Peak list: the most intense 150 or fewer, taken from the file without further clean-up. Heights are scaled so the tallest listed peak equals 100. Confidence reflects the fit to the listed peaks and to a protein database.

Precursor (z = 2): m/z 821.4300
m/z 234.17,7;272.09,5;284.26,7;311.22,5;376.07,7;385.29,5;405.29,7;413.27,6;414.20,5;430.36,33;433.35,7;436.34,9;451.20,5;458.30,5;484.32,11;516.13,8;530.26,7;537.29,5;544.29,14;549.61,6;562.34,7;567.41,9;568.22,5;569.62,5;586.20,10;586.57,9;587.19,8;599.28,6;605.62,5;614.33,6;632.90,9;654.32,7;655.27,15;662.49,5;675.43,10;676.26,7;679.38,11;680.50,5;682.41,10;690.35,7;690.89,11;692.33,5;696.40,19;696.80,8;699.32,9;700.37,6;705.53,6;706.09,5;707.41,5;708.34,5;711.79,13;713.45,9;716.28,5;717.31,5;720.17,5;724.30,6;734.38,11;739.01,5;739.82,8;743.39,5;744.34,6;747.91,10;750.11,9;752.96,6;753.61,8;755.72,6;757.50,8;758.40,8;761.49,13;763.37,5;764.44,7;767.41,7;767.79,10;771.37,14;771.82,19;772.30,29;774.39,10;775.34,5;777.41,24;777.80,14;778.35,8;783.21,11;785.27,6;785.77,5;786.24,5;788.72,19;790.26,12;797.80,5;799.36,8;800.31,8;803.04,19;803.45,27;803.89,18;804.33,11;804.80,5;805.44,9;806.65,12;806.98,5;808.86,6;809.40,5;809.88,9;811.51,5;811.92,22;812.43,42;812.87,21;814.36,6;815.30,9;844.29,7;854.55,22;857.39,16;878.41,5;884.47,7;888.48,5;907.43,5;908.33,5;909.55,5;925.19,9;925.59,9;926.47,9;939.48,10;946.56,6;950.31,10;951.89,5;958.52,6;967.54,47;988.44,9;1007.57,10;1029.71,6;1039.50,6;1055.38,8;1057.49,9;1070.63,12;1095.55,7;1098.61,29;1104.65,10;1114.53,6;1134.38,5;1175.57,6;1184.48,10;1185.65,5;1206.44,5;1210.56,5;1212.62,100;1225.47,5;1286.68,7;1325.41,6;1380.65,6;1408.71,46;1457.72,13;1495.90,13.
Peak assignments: 234.17 -> y2 +SK, 430.36 -> y4 +PV, 544.29 -> y5 +N, 675.43 -> y6 +M, 946.56 -> y9 +SAI, 1457.72 -> y14, 567.41 -> b5, 696.40 -> b6 +E, 854.55 -> b8 +SA, 967.54 -> b9 +I, 484.32 -> b9(2+), 1098.61 -> b10 +M, 1212.62 -> b11 +N, 1408.71 -> b13 +PV, 1495.90 -> b14 +S, 413.27 -> y4-17, 679.38 -> b6-17, 1070.63 -> a10, 812.43 -> prec-18(2+), 568.22 -> b5 13C, 680.50 -> b6-17 13C
Assignment: [+27.9949]-RPITAESAIMNPVSK
Est. probability: 0.90
Theoretical neutral mass: 1640.8556 Da
Organism: Prymnesium parvum
Order taken from the database: P2-A5, S7-A8, P12-V13

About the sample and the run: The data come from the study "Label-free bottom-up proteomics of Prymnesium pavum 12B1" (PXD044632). Sample species: Prymnesium parvum. The sample: strain: 12B1; material: lyophilized cell pellet; extract: tryptic peptides (urea/SDS lysate). The proteins had been digested by trypsin. Note that the data were acquired on Orbitrap Fusion with CID fragmentation. Expect fragment mass errors of up to 0.5 m/z.